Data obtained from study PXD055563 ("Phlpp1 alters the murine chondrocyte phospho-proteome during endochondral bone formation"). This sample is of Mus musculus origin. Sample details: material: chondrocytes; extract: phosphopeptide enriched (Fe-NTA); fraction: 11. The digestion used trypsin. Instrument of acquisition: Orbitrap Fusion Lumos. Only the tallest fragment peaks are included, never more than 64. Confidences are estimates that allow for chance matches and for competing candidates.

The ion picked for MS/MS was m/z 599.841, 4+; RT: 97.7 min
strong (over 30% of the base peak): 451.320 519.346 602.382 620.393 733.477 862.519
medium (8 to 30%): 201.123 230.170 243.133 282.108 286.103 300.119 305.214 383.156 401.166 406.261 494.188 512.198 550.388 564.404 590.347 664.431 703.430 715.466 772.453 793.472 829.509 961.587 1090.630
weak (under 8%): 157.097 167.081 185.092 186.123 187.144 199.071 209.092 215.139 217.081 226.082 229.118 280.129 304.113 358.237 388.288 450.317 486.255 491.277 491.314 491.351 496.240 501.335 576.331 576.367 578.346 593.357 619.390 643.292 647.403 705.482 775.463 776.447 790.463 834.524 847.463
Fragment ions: internal-PS-CO 157.097; internal-PS-H2O 167.081; internal-PS 185.092; internal-IT-CO 187.144; internal-DT-H2O 199.071; internal-EV-CO 201.123; internal-IT 215.139; internal-DT 217.081; internal-EV 229.118; internal-LE 243.133; internal-PSD-H2O 282.108; internal-SDT-H2O 286.103; internal-PSD 300.119; internal-SDT 304.113; cleaved tag 305.214; internal-PSDT 401.166; b1 406.261; y1 451.320; a2 491.351; b2-H2O 501.335; b2 519.346; y2 550.388; b3-H2O 602.382; b3 620.393; internal-PSDTIE 643.292; y3-NH3 647.403; y3 664.431; a4 705.482; b4-H2O 715.466; b4 733.477; y4-H2O 775.463; y4-NH3 776.447; y4 793.472; a5 834.524; b5 862.519; b6 961.587; b7 1090.630
Call: (+304.21)-TITLEVEPSDTIENVK(+304.21) (confident, 99%)
Formula: C93[13C]14H180N20[15N]4O36
Precursor neutral mass: 2395.335 Da
Stretches of unproven order: P8-I12